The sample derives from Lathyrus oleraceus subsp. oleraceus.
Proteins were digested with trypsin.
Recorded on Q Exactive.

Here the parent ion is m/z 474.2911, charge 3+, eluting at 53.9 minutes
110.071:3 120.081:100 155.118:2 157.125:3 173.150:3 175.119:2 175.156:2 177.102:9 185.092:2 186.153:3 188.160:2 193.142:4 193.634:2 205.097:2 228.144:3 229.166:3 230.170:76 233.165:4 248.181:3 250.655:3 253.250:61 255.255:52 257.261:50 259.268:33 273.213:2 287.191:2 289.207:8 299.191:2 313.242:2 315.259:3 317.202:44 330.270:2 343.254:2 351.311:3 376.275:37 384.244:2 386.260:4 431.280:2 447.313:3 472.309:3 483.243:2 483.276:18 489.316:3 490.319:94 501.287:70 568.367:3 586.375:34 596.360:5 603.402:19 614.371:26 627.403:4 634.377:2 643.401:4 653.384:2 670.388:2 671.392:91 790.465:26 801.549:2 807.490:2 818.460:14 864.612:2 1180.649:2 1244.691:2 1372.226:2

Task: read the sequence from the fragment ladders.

Charge 3+ and m/z 474.2911 put the neutral mass of the precursor at 1419.851 Da.

Take water plus a proton (19.018) as the start and read the y series from the C-terminus:
y1 376.275: +357.257 = K(+229.16)
y2 490.319: +114.044 = N
y3 603.402: +113.083 = L/I
y5 807.490: +204.088 = a gap consistent with F + G
MH+ exceeds the last y ion by 613.37, corresponding to a gap that this step does not resolve

b ladder from the N-terminus, baseline proton = 1.007:
b1 317.202: +316.195 = S with the terminal +229.16
b3 501.287: +184.085 = a gap consistent with P + S
b4 614.371: +113.084 = L/I
b5 671.392: +57.021 = G
b6 818.460: +147.068 = F
What remains between the final b ion and the whole peptide (MH+, less water)? 584.39 = a gap that this step does not resolve

What the steps support is [TMT6plex]-S[184.085 Da]LGFLNK[TMT6plex]; they leave the rest open. L stands for leucine or isoleucine, which have the same mass.

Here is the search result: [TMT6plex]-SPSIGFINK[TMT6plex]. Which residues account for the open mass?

184.085 Da is PS, whose residues add up to 184.085.
Total: 1419.849 Da calculated, 1419.851 Da from the precursor.

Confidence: 99%
Fragment assignments: F immonium 120.08 | int. GF-CO 177.10 | int. PS 185.09 | int. GF 205.10 | intact tag 230.17 | a1 289.21 | b1 317.20 | y1 376.28 | a2 386.26 | y2-H2O 472.31 | b3-H2O 483.28 | y2 490.32 | b3 501.29 | y3-NH3 586.38 | b4-H2O 596.36 | y3 603.40 | b4 614.37 | a5 643.40 | b5-H2O 653.38 | b5 671.39 | y5-NH3 790.47 | y5 807.49 | b6 818.46